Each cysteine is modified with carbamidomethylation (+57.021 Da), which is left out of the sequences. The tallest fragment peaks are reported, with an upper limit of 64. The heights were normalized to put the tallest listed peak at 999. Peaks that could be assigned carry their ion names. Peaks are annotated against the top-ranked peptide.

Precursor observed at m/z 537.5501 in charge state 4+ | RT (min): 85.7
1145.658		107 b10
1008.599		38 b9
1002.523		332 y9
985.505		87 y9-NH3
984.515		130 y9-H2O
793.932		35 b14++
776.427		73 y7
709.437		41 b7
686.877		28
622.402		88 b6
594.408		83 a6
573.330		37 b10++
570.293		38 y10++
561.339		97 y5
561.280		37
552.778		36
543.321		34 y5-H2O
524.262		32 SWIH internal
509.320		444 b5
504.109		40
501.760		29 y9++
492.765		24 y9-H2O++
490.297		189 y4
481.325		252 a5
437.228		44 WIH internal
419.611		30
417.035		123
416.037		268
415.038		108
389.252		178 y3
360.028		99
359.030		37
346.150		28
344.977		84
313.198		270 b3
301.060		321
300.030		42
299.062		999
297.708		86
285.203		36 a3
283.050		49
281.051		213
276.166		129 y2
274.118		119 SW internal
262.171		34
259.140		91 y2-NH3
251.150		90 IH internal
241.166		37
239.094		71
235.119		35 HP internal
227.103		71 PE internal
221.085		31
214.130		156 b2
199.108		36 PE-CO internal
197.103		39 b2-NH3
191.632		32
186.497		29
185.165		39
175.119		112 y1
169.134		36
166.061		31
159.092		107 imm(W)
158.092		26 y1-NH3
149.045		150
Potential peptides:
1. GRVPVLSWIHPESQATITR | 0.99
Chemical formula: C96H155N29O27 | Theoretical neutral mass: 2146.1647 Da | Mass error: +3.1 ppm | Intensity explained: 54% | Backbone bonds with an ion: 13 of 18 | Neutral mass: 2146.171 Da

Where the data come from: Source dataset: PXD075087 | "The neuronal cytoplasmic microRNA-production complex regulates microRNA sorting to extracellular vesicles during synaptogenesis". Sample: Rattus norvegicus. Protein cleavage by trypsin. Spectra were acquired on Q Exactive Plus.